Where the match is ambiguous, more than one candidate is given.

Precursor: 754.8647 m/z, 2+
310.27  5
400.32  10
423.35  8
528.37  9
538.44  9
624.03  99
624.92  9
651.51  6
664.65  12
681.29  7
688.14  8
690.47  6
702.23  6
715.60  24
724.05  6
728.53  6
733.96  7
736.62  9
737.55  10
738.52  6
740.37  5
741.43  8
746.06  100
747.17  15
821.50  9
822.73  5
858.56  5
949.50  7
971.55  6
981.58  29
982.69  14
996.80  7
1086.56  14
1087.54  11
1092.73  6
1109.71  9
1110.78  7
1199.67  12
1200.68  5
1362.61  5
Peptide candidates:
#1 FDHQC[Carbamidomethyl]GLLDIYK 99%
Elemental formula: C68H101N17O20S
Calculated monoisotopic mass: 1507.7129 Da
Error: +1.3 ppm
Explained intensity: 70%
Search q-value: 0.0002
Protein: Guanylate cyclase soluble subunit alpha-2 (Gucy1a2, F8VQK3)
Position in protein: 551-562
Observed mass: 1507.715 Da
Order not shown by the fragments: F1-D2, G6-L7
Labelled peaks: 310.27 y(2), 400.32 b(3), 423.35 y(3), 528.37 b(4), 538.44 y(4), 624.03 y(10)^2, 651.51 y(5), 746.06 precursor-H2O^2, 821.50 y(7), 858.56 b(7), 971.55 b(8), 981.58 y(8), 982.69 y(8) iso1, 1086.56 b(9), 1087.54 b(9) iso1, 1092.73 y(9)-NH3, 1109.71 y(9), 1110.78 y(9) iso1, 1199.67 b(10), 1200.68 b(10) iso1, 1362.61 b(11)

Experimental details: Sample: Mus musculus. Recorded for this sample: run type: fraction series; material: brain; extract: whole proteome, in-gel tryptic digest; fraction: 6. Digestion of the proteins employed trypsin. Instrument: LTQ Orbitrap, CID. Fragment masses are of low resolution, good to about 0.5 m/z.